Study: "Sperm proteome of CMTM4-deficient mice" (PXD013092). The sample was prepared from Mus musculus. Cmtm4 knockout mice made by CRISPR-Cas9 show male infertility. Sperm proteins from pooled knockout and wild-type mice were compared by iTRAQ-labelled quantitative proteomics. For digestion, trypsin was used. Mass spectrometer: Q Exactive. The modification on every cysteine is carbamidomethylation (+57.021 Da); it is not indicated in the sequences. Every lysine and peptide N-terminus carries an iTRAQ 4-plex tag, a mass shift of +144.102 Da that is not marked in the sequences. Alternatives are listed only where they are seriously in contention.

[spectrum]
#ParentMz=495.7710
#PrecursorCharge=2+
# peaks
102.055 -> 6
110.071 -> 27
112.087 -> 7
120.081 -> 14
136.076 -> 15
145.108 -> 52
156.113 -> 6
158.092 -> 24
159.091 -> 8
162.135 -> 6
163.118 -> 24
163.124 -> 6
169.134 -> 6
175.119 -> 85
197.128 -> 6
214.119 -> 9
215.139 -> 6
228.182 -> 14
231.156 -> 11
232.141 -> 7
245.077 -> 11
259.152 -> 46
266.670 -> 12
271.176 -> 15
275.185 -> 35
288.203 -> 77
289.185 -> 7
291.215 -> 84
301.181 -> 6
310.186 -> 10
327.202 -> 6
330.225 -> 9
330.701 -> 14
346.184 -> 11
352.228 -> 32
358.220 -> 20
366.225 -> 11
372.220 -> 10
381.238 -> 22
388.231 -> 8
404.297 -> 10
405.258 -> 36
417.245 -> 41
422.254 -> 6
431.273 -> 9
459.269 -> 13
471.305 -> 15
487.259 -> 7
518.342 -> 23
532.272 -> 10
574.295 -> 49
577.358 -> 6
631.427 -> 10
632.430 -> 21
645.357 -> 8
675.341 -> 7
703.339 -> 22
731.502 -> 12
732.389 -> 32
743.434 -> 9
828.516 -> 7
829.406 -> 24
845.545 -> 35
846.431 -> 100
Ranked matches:
1) NSLDELR [99%]
Modified residues: only the fixed ones
Formula: C38[13C]3H71N12[15N]O15
Calculated mass: 989.5264 Da
Precursor error: +1.1 ppm
From protein: Optic atrophy 3 (Opa3, A0A0U1RPB1)
Protein positions: 147-153
Protein's organism: Mus musculus
Neutral mass: 989.527 Da
Residues whose order the peaks leave open: none
Assigned peaks: immonium E at 102.055, immonium R-NH3 at 112.087, whole tag at 145.108, y1-NH3 at 158.092, y1 at 175.119, a1 at 231.156, b1 at 259.152, y2-NH3 at 271.176, y2 at 288.203, b2 at 346.184, y3 at 417.245, a3 at 431.273, b3 at 459.269, parent-NH3++ at 487.259, y4 at 532.272, b4 at 574.295, y5 at 645.357, a5 at 675.341, b5 at 703.339, y6 at 732.389